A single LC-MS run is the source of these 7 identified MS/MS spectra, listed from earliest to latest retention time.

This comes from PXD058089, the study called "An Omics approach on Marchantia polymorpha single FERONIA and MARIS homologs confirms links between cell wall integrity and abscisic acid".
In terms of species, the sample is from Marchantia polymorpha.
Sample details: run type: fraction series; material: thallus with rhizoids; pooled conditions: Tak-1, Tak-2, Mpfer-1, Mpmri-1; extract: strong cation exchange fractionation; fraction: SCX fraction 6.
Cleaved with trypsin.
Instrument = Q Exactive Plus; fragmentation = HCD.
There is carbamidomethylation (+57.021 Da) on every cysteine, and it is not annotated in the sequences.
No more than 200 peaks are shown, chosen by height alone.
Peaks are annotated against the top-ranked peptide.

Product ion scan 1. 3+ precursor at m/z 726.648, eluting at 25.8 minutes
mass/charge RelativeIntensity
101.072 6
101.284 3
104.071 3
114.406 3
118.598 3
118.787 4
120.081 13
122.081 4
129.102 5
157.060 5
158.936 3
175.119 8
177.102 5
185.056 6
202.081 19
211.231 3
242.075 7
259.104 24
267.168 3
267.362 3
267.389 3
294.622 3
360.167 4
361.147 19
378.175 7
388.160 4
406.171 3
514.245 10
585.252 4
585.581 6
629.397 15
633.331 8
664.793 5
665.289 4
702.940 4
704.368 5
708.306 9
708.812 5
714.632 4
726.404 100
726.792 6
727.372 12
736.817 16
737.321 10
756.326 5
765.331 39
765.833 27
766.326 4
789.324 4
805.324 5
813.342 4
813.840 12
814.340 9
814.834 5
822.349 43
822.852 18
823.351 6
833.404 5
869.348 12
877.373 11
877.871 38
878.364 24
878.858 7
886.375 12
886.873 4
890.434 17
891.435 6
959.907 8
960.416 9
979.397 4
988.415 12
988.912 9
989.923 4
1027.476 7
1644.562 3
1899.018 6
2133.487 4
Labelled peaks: 175.119: y1, 633.331: y6, 704.368: y7, 833.404: y8, 890.434: y9, 1027.476: y10, 514.245: y10++, 664.793: y13++, 708.306: y14++, 736.817: y15++, 765.331: y16++, 822.349: y17++, 886.375: y18++, 959.907: y19++, 988.415: y20++, 202.081: b2, 259.104: b3, 406.171: b4, 756.326: y16-H2O++, 813.342: y17-H2O++, 813.840: y17-NH3++, 877.373: y18-H2O++, 877.871: y18-NH3++, 185.056: b2-NH3, 242.075: b3-NH3, 388.160: b4-H2O, 378.175: a4, 101.072: immonium Q, 120.081: immonium F, 665.289: y13++ iso1, 708.812: y14++ iso1, 737.321: y15++ iso1, 765.833: y16++ iso1, 814.340: y17-NH3++ iso1, 814.834: y17-NH3++ iso2, 822.852: y17++ iso1, 823.351: y17++ iso2, 886.873: y18++ iso1, 891.435: y9 iso1, 960.416: y19++ iso1, 988.912: y20++ iso1
Putative peptide: SNGFQNGGSGEDHGEASQAATR via the M+1 peak
Probability correct: 0.99
PTMs: none
Calculated mass: 2175.9166 Da
Protein's organism: Marchantia polymorpha

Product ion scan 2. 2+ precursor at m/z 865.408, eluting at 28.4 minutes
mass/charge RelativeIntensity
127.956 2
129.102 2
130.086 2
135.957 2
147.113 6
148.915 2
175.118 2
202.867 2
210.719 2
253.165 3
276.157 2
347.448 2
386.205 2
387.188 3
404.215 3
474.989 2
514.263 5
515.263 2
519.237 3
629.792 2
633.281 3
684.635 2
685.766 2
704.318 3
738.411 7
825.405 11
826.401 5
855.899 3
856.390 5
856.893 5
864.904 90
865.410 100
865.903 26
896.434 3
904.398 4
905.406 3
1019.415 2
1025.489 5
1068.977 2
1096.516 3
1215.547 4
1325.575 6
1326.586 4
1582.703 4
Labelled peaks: 147.113: y1, 276.157: y2, 404.215: y3, 519.237: y4, 633.281: y5, 704.318: y6, 904.398: y8, 1019.415: y9, 1215.547: y11, 514.263: b4, 825.405: b7, 896.434: b8, 1025.489: b9, 1096.516: b10, 1325.575: b12, 1582.703: b14, 129.102: y1-H2O, 130.086: y1-NH3, 386.205: y3-H2O, 387.188: y3-NH3, 253.165: b2-NH3, 855.899: p-H2O++, 856.390: p-NH3++, 864.904: p++, 515.263: b4 iso1, 826.401: b7 iso1, 856.893: p-NH3++ iso1, 865.410: p++ iso1, 905.406: y8 iso1, 1326.586: b12 iso1
Putative peptide: LRDEPVDAEANDQEK via the M+1 peak
Probability correct: 0.99
PTMs: none
Calculated mass: 1727.7962 Da
Protein's organism: Marchantia polymorpha

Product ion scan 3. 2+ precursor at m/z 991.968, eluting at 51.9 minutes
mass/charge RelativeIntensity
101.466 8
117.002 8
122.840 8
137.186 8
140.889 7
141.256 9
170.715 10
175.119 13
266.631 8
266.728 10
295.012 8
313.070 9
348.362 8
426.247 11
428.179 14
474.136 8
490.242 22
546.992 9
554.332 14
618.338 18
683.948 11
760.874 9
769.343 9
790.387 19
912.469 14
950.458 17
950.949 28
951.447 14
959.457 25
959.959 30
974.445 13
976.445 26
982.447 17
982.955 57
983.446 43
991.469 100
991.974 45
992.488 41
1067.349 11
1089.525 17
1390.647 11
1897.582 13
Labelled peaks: 175.119: y1, 490.242: y4, 618.338: y5, 790.387: y7, 976.445: y9, 1089.525: y10, 1390.647: y13, 426.247: y4-CH4SO, 428.179: b4-NH3, 982.447: p-H2O++, 982.955: p-NH3++, 991.469: p++, 991.974: p++ iso1
Putative peptide: QSTQFETAIADGDKPAM(ox)R via the M+1 peak
Probability correct: 0.85
PTMs: oxidation on M17
Calculated mass: 1980.9211 Da

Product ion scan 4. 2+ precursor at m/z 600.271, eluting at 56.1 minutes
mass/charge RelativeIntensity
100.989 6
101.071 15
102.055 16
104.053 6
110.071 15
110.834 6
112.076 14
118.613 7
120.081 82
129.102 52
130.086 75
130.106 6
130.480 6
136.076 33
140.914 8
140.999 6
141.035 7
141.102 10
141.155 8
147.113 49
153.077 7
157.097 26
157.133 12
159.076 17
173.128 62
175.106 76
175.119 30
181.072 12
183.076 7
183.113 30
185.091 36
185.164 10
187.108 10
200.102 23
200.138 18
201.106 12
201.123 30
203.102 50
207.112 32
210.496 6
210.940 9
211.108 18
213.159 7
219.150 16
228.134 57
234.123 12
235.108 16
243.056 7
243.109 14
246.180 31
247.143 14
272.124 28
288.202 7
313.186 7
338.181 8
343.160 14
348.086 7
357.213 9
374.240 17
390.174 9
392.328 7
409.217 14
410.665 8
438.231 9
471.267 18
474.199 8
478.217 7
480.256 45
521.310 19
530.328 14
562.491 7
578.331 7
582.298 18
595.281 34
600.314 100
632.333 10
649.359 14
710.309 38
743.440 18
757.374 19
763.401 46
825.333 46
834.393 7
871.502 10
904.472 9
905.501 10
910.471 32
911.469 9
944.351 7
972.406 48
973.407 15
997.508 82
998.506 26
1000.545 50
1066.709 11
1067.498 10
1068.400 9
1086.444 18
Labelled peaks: 175.119: y1, 338.181: y2, 409.217: y3, 480.256: y4, 595.281: y5, 710.309: y6, 825.333: y7, 972.406: y8, 1086.444: y9, 228.134: b2, 211.108: b2-NH3, 200.138: a2, 120.081: immonium F, 136.076: immonium Y, 973.407: y8 iso1
Putative peptide: LNFDDN(deam)AAYR
Probability correct: 0.99
PTMs: deamidation on N6
Calculated mass: 1198.5255 Da

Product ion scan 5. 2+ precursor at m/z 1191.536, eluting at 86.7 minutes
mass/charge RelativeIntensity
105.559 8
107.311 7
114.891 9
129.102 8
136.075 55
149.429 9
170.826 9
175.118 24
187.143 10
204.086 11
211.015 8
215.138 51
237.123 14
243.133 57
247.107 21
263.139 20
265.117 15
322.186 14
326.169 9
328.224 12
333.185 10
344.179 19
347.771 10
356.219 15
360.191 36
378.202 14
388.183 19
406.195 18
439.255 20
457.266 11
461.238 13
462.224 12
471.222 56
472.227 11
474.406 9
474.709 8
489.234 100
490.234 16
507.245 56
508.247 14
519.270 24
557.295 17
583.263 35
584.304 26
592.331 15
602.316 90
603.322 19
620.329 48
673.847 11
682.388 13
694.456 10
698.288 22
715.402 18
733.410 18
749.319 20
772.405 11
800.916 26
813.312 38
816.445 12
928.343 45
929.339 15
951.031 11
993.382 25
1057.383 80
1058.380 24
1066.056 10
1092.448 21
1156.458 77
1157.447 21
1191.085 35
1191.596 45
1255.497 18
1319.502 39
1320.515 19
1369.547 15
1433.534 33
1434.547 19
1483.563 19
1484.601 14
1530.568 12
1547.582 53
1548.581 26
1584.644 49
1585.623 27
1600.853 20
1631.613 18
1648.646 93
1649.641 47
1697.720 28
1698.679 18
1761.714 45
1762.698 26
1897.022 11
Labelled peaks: 175.118: y1, 322.186: y2, 583.263: y4, 698.288: y5, 813.312: y6, 928.343: y7, 1057.383: y8, 1156.458: y9, 1319.502: y10, 1648.646: y13, 1761.714: y14, 243.133: b2, 406.195: b3, 507.245: b4, 620.329: b5, 733.410: b6, 749.319: y6-CH4SO, 993.382: y8-CH4SO, 1092.448: y9-CH4SO, 1530.568: y12-NH3, 1584.644: y13-CH4SO, 1631.613: y13-NH3, 388.183: b3-H2O, 489.234: b4-H2O, 602.316: b5-H2O, 715.402: b6-H2O, 816.445: b7-H2O, 215.138: a2, 378.202: a3, 592.331: a5, 237.123: int(YT-CO), 247.107: int(YT-H2O), 263.139: int(YV), 265.117: int(YT), 328.224: int(TLL), 136.075: immonium Y, 490.234: b4-H2O iso1, 508.247: b4 iso1, 603.322: b5-H2O iso1, 929.339: y7 iso1, 1058.380: y8 iso1, 1320.515: y10 iso1, 1649.641: y13 iso1
Putative peptide: EIYTLLTNNYVEDDDNM(ox)FR via the M+1 peak
Probability correct: 0.99
PTMs: oxidation on M17
Calculated mass: 2380.0529 Da
Protein's organism: Marchantia polymorpha

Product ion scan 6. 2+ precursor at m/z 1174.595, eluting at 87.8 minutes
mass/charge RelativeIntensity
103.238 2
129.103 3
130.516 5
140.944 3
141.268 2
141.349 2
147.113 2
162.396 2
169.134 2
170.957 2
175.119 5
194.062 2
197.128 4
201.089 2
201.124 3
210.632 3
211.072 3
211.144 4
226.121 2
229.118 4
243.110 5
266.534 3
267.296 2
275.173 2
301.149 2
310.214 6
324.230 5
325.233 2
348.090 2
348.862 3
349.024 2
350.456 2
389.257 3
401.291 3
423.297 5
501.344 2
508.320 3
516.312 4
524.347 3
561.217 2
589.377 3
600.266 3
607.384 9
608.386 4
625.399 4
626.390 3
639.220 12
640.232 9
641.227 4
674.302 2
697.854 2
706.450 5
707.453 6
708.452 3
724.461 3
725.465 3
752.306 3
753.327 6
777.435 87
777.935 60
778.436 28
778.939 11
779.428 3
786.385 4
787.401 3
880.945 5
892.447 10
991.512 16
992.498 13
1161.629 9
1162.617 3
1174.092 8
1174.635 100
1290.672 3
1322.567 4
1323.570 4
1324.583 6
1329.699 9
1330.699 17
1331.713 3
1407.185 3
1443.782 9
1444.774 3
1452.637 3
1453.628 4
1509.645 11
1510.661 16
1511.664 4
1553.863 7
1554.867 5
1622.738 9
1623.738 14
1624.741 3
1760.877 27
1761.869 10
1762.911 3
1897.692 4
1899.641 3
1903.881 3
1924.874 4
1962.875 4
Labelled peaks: 147.113: y1, 639.220: y5, 752.306: y6, 1322.567: y14, 197.128: b2, 310.214: b3, 423.297: b4, 524.347: b5, 625.399: b6, 724.461: b7, 129.103: y1-H2O, 607.384: b6-H2O, 706.450: b7-H2O, 169.134: a2, 608.386: b6-H2O iso1, 707.453: b7-H2O iso1, 708.452: b7-H2O iso2, 725.465: b7 iso1, 1323.570: y14 iso1, 1324.583: y14 iso2
Putative peptide: VPIITTVIGEGGSGGALAIGCCDK via the M+3 peak
Probability correct: 0.90
PTMs: only the fixed ones
Calculated mass: 2344.1767 Da
Protein's organism: Marchantia polymorpha

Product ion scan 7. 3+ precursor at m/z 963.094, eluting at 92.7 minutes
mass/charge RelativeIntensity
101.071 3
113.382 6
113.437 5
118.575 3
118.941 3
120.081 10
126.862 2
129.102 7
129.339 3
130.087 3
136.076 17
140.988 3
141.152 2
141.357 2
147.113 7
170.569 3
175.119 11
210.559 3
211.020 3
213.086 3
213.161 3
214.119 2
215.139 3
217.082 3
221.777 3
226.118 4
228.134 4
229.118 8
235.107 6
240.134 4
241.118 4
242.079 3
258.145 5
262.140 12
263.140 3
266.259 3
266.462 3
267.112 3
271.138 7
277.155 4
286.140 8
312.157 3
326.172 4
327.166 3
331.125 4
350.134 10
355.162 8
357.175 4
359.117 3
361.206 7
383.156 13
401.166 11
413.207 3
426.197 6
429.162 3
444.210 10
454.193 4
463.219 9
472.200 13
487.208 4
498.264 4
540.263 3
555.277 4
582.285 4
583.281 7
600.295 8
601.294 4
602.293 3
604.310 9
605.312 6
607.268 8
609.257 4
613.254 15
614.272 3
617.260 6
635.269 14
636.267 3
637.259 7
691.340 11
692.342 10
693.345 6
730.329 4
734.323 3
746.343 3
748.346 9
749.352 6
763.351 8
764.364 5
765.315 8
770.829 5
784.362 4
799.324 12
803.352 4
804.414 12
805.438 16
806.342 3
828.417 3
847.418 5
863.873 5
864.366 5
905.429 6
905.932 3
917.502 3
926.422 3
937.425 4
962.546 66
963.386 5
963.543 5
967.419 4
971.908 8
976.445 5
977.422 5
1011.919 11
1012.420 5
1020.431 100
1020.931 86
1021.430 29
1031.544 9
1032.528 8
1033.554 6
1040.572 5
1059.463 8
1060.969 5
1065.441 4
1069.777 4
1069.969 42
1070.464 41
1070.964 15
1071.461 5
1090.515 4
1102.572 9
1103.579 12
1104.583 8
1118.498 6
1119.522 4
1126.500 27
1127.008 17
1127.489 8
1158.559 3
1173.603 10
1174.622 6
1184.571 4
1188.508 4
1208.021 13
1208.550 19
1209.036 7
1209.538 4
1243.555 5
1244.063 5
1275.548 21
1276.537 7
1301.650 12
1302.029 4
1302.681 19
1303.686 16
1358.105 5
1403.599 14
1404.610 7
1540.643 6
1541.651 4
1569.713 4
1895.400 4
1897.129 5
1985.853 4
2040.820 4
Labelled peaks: 175.119: y1, 613.254: y4, 799.324: y6, 1059.463: y8, 1188.508: y9, 1275.548: y10, 1403.599: y11, 1540.643: y12, 770.829: y12++, 806.342: y13++, 863.873: y14++, 971.908: y16++, 1020.431: y17++, 1069.969: y18++, 1126.500: y19++, 1208.021: y20++, 1243.555: y21++, 286.140: b3, 401.166: b4, 472.200: b5, 635.269: b6, 748.346: b7, 847.418: b8, 1011.919: y17-NH3++, 1060.969: y18-H2O++, 383.156: b4-H2O, 454.193: b5-H2O, 617.260: b6-H2O, 730.329: b7-H2O, 258.145: a3, 444.210: a5, 607.268: a6, 213.161: int(IV), 217.082: int(SE), 229.118: int(ID), 235.107: int(AY), 277.155: int(YI), 350.134: int(DAY), 357.175: int(GIDA), 429.162: int(PSED), 463.219: int(IDAY), 637.259: int(PSEDAH), 101.071: immonium Q, 120.081: immonium F, 136.076: immonium Y, 636.267: b6 iso1, 749.352: b7 iso1, 1012.420: y17-NH3++ iso1, 1020.931: y17++ iso1, 1021.430: y17++ iso2, 1070.464: y18++ iso1, 1070.964: y18++ iso2, 1071.461: y18++ iso3, 1127.008: y19++ iso1, 1244.063: y21++ iso1, 1404.610: y11 iso1, 1541.651: y12 iso1
Putative peptide: N(deam)GIDAYIVPSEDAHQSEFIADCFMR via the M+1 peak
Probability correct: 0.90
PTMs: deamidation on N1
Calculated mass: 2885.2636 Da